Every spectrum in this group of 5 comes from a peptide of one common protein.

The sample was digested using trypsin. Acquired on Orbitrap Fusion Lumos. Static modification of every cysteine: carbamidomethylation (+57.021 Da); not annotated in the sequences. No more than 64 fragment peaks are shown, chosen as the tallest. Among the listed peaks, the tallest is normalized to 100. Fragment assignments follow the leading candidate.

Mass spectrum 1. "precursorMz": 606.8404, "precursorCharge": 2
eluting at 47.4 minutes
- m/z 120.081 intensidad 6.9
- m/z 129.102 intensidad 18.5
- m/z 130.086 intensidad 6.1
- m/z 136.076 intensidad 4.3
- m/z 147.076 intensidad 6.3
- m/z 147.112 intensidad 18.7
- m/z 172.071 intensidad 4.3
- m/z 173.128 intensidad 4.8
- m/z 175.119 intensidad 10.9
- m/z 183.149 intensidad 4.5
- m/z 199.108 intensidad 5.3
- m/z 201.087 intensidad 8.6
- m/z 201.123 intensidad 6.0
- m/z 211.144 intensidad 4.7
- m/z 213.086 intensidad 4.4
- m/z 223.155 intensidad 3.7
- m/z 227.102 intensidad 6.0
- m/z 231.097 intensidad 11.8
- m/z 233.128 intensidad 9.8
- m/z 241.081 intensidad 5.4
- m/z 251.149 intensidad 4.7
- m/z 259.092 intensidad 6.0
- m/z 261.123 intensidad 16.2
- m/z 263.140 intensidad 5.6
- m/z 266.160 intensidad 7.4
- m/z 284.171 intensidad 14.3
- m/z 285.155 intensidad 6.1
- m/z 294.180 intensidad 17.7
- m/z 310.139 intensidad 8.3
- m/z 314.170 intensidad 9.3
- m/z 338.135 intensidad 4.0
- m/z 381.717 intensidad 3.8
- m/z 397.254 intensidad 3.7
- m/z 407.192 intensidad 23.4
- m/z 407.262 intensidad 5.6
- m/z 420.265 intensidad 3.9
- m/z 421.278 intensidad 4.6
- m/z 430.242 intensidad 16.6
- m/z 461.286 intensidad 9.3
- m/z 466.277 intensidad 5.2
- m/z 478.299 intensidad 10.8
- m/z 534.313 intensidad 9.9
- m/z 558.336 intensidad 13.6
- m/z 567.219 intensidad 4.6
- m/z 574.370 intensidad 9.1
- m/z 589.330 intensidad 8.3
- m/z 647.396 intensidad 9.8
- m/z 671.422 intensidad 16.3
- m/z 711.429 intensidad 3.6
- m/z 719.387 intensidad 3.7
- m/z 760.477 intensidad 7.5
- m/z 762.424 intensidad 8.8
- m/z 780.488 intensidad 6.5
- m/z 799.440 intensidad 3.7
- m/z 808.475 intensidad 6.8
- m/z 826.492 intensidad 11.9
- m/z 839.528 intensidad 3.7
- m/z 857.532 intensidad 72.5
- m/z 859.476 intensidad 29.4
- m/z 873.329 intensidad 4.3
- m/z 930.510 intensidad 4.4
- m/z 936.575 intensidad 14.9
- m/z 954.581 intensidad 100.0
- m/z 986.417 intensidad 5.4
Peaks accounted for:
y1-H2O	129.102
y1-NH3	130.086
y1	147.112
a2	231.097
b2-H2O	241.081
b2	259.092
y2-H2O	266.160
y2	284.171
b3-H2O	338.135
y3	397.254
int PPLI	421.278
int PLIH	461.286
y4	534.313
int PPLIH	558.336
int PLIHI	574.370
y5	647.396
int PPLIHI	671.422
int PLIHIH	711.429
y6	760.477
y7	857.532
y8	954.581
Candidate: EEPPLIHIHK
Estimated probability: 99%

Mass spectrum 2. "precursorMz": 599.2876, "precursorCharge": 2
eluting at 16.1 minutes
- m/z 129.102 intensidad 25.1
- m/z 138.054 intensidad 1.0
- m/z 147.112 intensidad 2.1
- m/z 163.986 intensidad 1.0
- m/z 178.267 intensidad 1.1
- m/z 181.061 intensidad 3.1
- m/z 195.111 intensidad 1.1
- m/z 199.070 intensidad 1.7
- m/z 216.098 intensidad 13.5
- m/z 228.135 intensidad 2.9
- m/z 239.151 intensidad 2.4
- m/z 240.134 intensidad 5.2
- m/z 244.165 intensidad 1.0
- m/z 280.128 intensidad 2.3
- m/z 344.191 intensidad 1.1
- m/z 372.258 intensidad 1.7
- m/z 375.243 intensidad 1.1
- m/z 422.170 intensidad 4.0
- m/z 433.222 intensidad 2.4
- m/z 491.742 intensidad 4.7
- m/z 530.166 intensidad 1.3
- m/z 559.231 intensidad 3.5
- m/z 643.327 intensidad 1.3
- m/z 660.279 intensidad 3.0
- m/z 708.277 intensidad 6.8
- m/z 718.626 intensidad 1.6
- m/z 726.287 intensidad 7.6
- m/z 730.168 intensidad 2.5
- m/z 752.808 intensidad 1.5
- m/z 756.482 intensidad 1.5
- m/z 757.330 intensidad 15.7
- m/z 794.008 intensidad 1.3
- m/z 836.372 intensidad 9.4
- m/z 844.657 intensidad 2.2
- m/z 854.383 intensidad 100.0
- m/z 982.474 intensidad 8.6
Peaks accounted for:
y1-H2O	129.102
y1	147.112
int PP	195.111
b2-NH3	199.070
b2	216.098
b3	344.191
y3	422.170
int PPTH	433.222
y8(2+)	491.742
y4	559.231
y5	660.279
int PPTHCD	708.277
y6	757.330
y7-H2O	836.372
y7	854.383
y8	982.474
Candidate: SQKPPTHCDK
Estimated probability: 99%

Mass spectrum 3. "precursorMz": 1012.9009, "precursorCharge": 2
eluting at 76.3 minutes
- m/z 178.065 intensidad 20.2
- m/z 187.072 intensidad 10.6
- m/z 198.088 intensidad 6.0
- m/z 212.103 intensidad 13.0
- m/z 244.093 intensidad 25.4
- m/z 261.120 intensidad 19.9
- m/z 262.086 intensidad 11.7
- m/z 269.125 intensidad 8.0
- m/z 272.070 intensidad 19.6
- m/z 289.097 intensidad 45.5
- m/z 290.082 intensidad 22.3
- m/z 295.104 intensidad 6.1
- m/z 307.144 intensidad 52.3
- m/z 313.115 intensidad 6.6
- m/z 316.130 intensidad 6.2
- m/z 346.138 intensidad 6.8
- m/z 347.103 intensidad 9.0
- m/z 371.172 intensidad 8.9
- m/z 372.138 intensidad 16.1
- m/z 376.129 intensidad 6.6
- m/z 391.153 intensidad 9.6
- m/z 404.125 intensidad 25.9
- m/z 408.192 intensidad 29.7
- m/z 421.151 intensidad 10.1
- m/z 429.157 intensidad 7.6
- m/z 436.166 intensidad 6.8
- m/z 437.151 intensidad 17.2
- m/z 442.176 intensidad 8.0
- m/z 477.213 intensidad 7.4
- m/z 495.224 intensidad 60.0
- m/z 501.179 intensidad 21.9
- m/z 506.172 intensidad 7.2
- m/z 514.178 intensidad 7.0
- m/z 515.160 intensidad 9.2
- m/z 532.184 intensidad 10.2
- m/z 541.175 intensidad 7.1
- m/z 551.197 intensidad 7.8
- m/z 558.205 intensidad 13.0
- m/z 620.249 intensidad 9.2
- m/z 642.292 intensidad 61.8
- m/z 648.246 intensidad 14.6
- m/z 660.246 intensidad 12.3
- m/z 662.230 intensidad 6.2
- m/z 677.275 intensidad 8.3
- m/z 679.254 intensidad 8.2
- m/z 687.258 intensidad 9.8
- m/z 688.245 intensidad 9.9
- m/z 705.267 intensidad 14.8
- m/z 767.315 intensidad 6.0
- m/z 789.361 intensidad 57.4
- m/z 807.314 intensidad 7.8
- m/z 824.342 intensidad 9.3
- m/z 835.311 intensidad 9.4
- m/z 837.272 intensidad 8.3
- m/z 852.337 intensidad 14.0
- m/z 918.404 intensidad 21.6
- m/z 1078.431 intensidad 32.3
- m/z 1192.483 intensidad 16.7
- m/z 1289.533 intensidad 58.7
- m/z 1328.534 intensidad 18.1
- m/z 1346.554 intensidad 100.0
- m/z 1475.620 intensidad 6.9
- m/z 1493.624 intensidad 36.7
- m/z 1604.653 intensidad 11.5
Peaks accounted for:
int GE	187.072
int PN	212.103
b3	244.093
int TC	262.086
int GPN	269.125
int EC-H2O	272.070
int CQ	289.097
int EC	290.082
y2	307.144
int GEC	347.103
int PNC	372.138
a4	376.129
b4	404.125
y3	408.192
int GPNC	429.157
int CQF	436.166
int CEF	437.151
y4-H2O	477.213
y4	495.224
int PNCE	501.179
b5-NH3	515.160
b5	532.184
int NCEF	551.197
y5	642.292
int PNCEF	648.246
b6-NH3	662.230
b6	679.254
y6	789.361
y7	918.404
y8	1078.431
y9	1192.483
y10	1289.533
y11-H2O	1328.534
y11	1346.554
y12-H2O	1475.620
y12	1493.624
y13-NH3	1604.653
Candidate: GGECQFGPNCEFFSTCK
Estimated probability: 99%

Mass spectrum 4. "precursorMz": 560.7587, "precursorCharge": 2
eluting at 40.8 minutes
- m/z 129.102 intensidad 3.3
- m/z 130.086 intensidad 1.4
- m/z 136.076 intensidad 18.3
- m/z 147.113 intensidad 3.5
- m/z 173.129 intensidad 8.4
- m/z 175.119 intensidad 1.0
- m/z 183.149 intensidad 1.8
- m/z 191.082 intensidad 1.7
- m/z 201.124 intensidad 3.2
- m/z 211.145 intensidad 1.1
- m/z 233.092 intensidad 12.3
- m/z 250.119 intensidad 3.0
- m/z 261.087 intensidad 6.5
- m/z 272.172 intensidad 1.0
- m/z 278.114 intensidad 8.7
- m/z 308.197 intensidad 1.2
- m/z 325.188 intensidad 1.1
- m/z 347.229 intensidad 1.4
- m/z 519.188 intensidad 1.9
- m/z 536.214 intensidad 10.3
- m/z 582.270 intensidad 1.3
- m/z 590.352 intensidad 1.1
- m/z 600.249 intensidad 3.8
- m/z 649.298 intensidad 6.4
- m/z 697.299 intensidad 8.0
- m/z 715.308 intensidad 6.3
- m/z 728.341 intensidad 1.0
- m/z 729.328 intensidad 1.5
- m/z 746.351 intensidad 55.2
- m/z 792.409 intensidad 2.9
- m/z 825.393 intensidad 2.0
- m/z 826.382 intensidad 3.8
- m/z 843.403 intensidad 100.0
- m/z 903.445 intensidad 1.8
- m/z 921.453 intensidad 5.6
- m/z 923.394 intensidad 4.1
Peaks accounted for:
y1-H2O	129.102
y1-NH3	130.086
immonium Y	136.076
y1	147.113
int PI-CO	183.149
int PI	211.145
a2	250.119
b2-NH3	261.087
b2	278.114
int PPI	308.197
int PIN	325.188
y4-NH3	519.188
y4	536.214
int PPINC	582.270
int PINCD	600.249
y5	649.298
int PPINCD	697.299
y6-H2O	728.341
y6-NH3	729.328
y6	746.351
y7-H2O	825.393
y7-NH3	826.382
y7	843.403
Candidate: YNPPINCDK
Estimated probability: 99%
Likely also present: TVESDGSVLSK, 2+, precursor 561.29. Ions: b2 201.124, y3 347.229, y6 590.352, y8 792.409, y9 921.453

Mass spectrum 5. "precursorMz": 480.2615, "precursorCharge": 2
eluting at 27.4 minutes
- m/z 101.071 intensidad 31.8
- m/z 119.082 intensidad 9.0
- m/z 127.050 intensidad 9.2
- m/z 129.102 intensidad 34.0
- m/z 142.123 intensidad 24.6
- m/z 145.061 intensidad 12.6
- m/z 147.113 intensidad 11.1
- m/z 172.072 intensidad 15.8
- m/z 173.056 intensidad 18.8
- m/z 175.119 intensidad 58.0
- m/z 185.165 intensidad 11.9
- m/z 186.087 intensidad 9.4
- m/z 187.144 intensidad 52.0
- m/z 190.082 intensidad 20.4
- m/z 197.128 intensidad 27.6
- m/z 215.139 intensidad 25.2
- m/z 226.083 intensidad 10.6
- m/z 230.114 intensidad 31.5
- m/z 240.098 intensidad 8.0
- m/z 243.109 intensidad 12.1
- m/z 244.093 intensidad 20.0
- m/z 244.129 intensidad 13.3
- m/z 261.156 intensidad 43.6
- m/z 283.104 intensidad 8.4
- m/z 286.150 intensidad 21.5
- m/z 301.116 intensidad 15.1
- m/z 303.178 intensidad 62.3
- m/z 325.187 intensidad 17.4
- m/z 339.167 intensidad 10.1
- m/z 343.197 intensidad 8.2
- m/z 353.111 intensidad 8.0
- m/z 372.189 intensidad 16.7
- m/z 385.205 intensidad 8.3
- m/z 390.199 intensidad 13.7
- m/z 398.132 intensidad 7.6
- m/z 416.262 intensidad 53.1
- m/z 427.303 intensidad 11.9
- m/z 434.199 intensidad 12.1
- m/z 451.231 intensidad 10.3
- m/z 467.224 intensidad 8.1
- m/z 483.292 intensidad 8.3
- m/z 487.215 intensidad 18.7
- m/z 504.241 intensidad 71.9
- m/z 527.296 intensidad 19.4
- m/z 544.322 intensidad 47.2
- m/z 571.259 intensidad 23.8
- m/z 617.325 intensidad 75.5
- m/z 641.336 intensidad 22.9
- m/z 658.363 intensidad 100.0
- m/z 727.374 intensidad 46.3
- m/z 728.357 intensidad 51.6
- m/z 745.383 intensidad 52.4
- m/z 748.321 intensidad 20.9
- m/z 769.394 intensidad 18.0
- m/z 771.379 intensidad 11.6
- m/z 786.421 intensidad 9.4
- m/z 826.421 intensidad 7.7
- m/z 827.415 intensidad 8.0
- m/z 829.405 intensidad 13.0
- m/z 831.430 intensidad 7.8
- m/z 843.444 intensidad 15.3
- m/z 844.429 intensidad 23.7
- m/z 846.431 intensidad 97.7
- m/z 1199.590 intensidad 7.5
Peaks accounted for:
immonium Q	101.071
y1-H2O	129.102
y1	147.113
a2	187.144
b2-H2O	197.128
b2	215.139
int NE-H2O	226.083
int TQ	230.114
int NE	244.093
y2-NH3	244.129
y2	261.156
b3-H2O	325.187
b3	343.197
y3-H2O	372.189
y3	390.199
y4-NH3	487.215
y4	504.241
y5	617.325
y6-H2O	727.374
y6-NH3	728.357
y6	745.383
y7-NH3	829.405
y7	846.431
Candidate: ITQINENK
Estimated probability: 99%

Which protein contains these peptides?
DUF4776 domain-containing protein (g.28630, A0A1B6FYN2, Cuerna arida).

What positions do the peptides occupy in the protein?
GGECQFGPNCEFFSTCK (39-55), YNPPINCDK (170-178), SQKPPTHCDK (259-268), ITQINENK (373-380), EEPPLIHIHK (564-573).

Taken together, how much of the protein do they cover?
Coverage = 54/698 residues = 8%.